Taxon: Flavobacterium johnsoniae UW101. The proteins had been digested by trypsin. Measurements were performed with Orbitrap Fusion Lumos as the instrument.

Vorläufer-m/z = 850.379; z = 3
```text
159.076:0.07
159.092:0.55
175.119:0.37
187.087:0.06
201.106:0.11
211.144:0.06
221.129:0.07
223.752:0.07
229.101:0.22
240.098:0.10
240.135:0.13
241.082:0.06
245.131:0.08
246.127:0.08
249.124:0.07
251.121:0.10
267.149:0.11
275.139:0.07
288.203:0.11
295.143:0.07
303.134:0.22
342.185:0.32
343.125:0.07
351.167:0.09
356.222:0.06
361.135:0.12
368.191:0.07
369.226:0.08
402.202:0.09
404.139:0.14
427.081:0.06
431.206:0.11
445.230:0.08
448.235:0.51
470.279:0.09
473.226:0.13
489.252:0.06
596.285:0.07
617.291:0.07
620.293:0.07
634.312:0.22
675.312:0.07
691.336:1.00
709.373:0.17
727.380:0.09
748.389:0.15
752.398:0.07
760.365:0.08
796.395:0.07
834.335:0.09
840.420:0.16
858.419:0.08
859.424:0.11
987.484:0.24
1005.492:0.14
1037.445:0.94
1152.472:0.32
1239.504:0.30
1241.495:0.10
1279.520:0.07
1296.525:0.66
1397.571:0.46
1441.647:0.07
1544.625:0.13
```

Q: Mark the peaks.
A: y1 (175.119), y2 (288.203), y3 (448.235), y4 (634.312), y5 (691.336), y7 (1037.445), y8 (1152.472), y9 (1239.504), y10 (1296.525), y11 (1397.571), b6 (727.380), b7 (858.419), b8 (1005.492), y3-NH3 (431.206), y4-NH3 (617.291), y6-NH3 (834.335), b2-H2O (240.098), b2-NH3 (241.082), b3-H2O (368.191), b5-H2O (596.285), b6-H2O (709.373), b8-H2O (987.484), internal TG (159.076), internal PM-CO (201.106), internal FT-CO (221.129), internal PM (229.101), internal ML (245.131), internal FT (249.124), internal FF-CO (267.149), internal FF (295.143), internal PML (342.185), internal TGSD (361.135), internal WC(cam)G (404.139), internal KPML (470.279), internal PMLM (473.226), internal PMLMF (620.293), W immonium (159.092)

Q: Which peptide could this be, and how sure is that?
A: EQKPMLMFFTGSDWC(cam)GWC(cam)IR
Reliability: 99%

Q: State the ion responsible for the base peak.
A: m/z 691.336 is due to y5, that is, the last 5 residues (GWCIR), charge 1+.

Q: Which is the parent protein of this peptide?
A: Thioredoxin domain-containing protein (Fjoh_1422, A5FK10), residues 38 to 57.

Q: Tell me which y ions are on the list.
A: y1, y2, y3, y4, y5, y7, y8, y9, y10 and y11.